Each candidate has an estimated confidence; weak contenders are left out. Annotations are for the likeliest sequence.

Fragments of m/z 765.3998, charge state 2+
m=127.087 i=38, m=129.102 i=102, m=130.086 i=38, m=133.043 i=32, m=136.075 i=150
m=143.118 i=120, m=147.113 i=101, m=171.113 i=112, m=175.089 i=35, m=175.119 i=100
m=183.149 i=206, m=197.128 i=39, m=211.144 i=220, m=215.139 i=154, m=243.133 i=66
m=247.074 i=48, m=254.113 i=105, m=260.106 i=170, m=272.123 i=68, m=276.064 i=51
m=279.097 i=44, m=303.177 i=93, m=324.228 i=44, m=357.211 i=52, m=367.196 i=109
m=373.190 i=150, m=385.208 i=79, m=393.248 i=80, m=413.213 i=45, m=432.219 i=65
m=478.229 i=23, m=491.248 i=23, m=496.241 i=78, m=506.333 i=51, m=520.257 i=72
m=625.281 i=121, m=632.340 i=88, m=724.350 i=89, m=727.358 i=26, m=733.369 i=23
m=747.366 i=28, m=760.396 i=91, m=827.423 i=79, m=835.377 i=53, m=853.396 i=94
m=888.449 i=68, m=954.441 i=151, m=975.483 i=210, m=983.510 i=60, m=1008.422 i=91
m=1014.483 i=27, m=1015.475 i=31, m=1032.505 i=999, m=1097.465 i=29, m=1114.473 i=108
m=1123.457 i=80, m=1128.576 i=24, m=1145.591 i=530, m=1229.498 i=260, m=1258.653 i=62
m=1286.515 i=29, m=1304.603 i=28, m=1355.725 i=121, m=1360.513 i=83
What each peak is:
175.119,y1 +R
303.177,y2 +Q
432.219,y3 +E
632.340,y5 +SI
760.396,y6 +Q
888.449,y7 +Q
975.483,y8 +S
1032.505,y9 +G
1145.591,y10 +L
1355.725,y12 +PL
272.123,b3 +SSP
385.208,b4 +L
1014.483,y9-18
1015.475,y9-17
1128.576,y10-17
254.113,b3-18
367.196,b4-18
357.211,a4
183.149,int(PL-28)
211.144,int(PL)
215.139,int(IE-28)
243.133,int(IE)
324.228,int(PLL)
Putative peptide: SSPLLGSQQSIEQR (confidence 99%)
Mods: none | Molecular formula: C63H108N20O24 | Bonds covered: 11 of 13 | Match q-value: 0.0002
Likely interfering peptide: VAMDC[+57.0215]TEVEEGYK, charge 2, m/z 765.83; its peaks: y1 147.113, b2 171.113, y4 496.241, y5 625.281, y6 724.350, y7 853.396, y8 954.441, y9 1114.473, y10 1229.498

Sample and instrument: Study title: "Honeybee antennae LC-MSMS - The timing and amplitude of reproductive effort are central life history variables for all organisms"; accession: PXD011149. The analysed material came from Apis mellifera. Protease used: trypsin. The mass spectrometer used for acquisition was Q Exactive.